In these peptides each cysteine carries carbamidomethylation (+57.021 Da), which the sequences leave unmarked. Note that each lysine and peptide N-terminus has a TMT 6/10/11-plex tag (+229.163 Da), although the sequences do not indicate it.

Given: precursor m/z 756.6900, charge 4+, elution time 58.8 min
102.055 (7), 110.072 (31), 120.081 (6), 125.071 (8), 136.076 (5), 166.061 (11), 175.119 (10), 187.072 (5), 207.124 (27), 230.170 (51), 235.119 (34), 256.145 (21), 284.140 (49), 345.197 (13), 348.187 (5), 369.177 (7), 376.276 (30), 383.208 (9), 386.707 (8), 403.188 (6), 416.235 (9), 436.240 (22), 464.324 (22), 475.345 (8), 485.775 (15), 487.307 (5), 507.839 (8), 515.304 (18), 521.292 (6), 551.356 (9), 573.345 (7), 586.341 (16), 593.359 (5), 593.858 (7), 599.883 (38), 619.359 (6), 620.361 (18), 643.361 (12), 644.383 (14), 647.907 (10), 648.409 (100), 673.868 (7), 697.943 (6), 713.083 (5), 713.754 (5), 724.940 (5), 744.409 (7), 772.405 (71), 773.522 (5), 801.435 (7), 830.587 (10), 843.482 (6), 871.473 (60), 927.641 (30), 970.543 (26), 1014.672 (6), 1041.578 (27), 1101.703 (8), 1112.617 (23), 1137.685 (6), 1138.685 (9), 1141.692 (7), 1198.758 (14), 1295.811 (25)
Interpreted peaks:
mz,ion
376.276,y1
830.587,y3
927.641,y4
464.324,y4++
1014.672,y5
507.839,y5++
1101.703,y6
551.356,y6++
1198.758,y7
599.883,y7++
1295.811,y8
648.409,y8++
697.943,y9++
345.197,b1
416.235,b2
515.304,b3
586.341,b4
643.361,b5
772.405,b6
871.473,b7
970.543,b8
1041.578,b9
1112.617,b10
673.868,b12++
487.307,a3
744.409,a6
843.482,a7
187.072,internal GE
207.124,internal PH-CO
235.119,internal PH
256.145,internal PW-CO
284.140,internal PW
369.177,internal PPSS
383.208,internal PWV
102.055,immonium E
110.072,immonium H
230.170,cleaved tag
Call: DAVAGEVVAAPHPWVPPSSPPKK
Probability correct: 0.99
Modified residues: only the fixed ones; Precursor mass error: +3.2 ppm; Matched intensity: 79%; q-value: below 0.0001; Protein's organism: Mus musculus; Neutral mass: 3022.731 Da; Order not shown by the fragments: P11-H12, P13-W14, P21-K22

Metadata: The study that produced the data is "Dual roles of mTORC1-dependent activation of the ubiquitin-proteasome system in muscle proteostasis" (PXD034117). Species: Mus musculus. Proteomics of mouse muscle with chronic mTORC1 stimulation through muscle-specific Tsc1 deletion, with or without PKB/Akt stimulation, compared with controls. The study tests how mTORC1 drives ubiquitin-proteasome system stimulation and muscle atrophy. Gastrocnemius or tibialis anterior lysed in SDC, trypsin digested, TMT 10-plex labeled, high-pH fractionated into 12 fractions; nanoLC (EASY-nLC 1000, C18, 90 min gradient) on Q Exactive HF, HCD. Sample conditions: material: skeletal muscle. Digestion was done with trypsin. Acquisition instrument: Q Exactive HF.